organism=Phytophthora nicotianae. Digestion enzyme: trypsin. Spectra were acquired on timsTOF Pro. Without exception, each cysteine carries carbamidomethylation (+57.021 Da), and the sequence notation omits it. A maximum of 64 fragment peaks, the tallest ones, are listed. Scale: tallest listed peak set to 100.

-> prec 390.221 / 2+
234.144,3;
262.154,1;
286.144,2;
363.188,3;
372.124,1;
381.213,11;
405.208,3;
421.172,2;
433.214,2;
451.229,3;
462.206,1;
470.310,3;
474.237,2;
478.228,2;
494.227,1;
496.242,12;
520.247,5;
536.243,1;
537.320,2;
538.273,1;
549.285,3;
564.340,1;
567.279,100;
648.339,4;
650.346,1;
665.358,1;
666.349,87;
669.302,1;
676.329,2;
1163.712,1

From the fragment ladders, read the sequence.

The precursor appears at m/z 390.221 with charge 2+; its neutral mass is 778.427 Da.

y ions, from the C-terminus, starting at water plus a proton (19.018):
y2 234.144: +215.126 = a gap, perhaps K + S
y3 381.213: +147.069 = F
y4 496.242: +115.029 = D
y5 567.279: +71.037 = A
y6 666.349: +99.070 = V
From the final y ion to the whole peptide (MH+): 113.09 = L/I

That gives LVADF(215.126 Da); these steps do not settle the rest. L is written for L/I.

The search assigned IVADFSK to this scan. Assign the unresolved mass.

- SK: calculated 215.127, observed 215.126
Total: 778.423 Da calculated, 778.427 Da from the precursor.

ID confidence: confident, 99%
Matched peaks: 234.144 y2, 381.213 y3, 421.172 int(ADFS), 478.228 y4-H2O, 496.242 y4, 567.279 y5, 648.339 y6-H2O, 666.349 y6